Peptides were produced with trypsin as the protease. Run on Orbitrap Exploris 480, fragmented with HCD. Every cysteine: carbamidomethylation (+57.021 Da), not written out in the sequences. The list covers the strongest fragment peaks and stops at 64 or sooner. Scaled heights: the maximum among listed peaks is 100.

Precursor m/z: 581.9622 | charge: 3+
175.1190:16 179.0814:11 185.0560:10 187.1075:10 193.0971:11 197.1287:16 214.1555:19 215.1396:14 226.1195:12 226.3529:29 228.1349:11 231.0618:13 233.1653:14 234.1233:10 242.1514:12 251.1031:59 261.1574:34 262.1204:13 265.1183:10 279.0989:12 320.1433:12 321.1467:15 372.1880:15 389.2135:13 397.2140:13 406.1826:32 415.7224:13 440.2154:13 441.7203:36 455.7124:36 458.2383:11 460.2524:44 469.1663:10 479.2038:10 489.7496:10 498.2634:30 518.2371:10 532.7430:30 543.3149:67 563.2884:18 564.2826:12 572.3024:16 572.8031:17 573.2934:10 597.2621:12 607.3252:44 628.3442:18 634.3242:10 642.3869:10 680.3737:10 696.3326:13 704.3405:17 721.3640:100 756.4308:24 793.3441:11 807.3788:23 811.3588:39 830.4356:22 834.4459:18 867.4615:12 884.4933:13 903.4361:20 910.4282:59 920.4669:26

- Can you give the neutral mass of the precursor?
  1742.865 Da, which is the difference m/z − 1.00728 multiplied by 3.

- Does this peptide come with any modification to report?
  No modifications to list.

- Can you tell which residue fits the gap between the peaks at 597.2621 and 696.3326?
  With a residue mass of 99.0684, valine (V) matches the gap of 99.0705.

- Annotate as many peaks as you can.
  y2 at 261.1574; y3 at 389.2135; y4 at 460.2524; y5 at 607.3252; y6 at 721.3640; y7 at 834.4459; b2 at 231.0618; b4 at 469.1663; b5 at 597.2621; b6 at 696.3326; b7 at 811.3588; b7²⁺ at 406.1826; b8 at 910.4282; b8²⁺ at 455.7124; y3-NH3 at 372.1880; y6-NH3 at 704.3405; b7-H2O at 793.3441

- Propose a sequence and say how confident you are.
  {"DDTHKVDVINFAQNK": 0.99}

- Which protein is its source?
  Protein transport protein Sec16A (SEC16A, O15027), residues 1504 to 1518.

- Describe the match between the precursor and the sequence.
  Theoretical m/z 581.9602; mass error +3.4 ppm.